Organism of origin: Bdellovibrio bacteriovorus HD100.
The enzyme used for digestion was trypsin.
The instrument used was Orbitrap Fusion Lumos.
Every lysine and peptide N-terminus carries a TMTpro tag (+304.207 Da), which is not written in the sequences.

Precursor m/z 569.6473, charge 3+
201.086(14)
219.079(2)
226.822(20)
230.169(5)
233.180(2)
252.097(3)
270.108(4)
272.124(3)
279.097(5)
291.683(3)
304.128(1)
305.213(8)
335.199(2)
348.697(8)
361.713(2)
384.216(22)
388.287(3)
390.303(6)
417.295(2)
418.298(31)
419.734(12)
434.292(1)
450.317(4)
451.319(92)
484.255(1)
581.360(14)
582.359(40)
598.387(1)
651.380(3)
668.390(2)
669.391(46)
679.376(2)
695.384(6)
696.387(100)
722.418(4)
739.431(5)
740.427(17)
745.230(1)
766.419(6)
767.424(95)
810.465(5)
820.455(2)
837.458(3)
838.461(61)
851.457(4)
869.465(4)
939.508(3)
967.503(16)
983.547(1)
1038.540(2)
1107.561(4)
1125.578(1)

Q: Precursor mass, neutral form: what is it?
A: Take the m/z, subtract 1.00728, multiply what remains by 3, and you get 1705.920 Da.

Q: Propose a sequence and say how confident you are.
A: IYDAAEASMK, 99%

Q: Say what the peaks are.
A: 696.387 is b3; 767.424 is b4; 451.319 is y1; 838.461 is b5; 669.391 is y3; 582.359 is y2; 418.298 is b1; 740.427 is y4; 967.503 is b6; 581.360 is b2; 201.086 is int. AE; 305.213 is cleaved tag; 390.303 is a1; 739.431 is a4; 810.465 is a5; 279.097 is int. YD; 869.465 is y5; 722.418 is y4-H2O; 1107.561 is b8-H2O; 851.457 is y5-H2O; 291.683 is y2++; 939.508 is a6; 272.124 is int. AAE; 651.380 is y3-H2O; 1038.540 is b7; 820.455 is b5-H2O; 668.390 is a3; 335.199 is y3++; 361.713 is y4-H2O++; 219.079 is int. SM; 434.292 is y1-NH3; 1125.578 is b8

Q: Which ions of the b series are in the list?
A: b1, b2, b3, b4, b5, b6, b7 and b8.

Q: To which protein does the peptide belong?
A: Adventurous gliding motility protein U (agmU, Q6MMZ1), residues 650 to 659.